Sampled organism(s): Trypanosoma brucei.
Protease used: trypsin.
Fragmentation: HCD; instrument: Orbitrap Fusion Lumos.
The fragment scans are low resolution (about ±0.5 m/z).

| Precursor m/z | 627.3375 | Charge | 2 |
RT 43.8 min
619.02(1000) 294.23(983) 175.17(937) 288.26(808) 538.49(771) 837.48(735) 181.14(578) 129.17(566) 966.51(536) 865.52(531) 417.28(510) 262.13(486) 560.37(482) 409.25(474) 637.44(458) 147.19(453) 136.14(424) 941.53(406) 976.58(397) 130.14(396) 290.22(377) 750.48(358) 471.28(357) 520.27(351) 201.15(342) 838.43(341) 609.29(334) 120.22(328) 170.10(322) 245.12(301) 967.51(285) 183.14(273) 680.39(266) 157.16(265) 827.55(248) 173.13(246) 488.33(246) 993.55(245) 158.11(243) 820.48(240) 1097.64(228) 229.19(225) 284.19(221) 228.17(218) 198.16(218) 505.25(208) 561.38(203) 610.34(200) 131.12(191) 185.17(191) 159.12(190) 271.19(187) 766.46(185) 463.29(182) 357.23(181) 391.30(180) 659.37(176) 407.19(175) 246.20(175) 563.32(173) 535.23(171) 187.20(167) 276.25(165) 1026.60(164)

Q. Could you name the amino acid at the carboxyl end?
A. It is arginine (R).

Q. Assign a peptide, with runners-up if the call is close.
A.
* RALFYADELR (very strong)

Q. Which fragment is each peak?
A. {"175.17": "y1", "288.26": "y2", "837.48": "b7", "129.17": "a1", "966.51": "b8", "417.28": "y3", "136.14": "immonium Y", "471.28": "b4-NH3", "838.43": "b7 13C", "120.22": "immonium F", "967.51": "b8 13C", "157.16": "y1-H2O", "488.33": "b4", "820.48": "b7-NH3", "1097.64": "y9", "228.17": "b2", "271.19": "y2-NH3", "766.46": "y6", "1026.60": "y8"}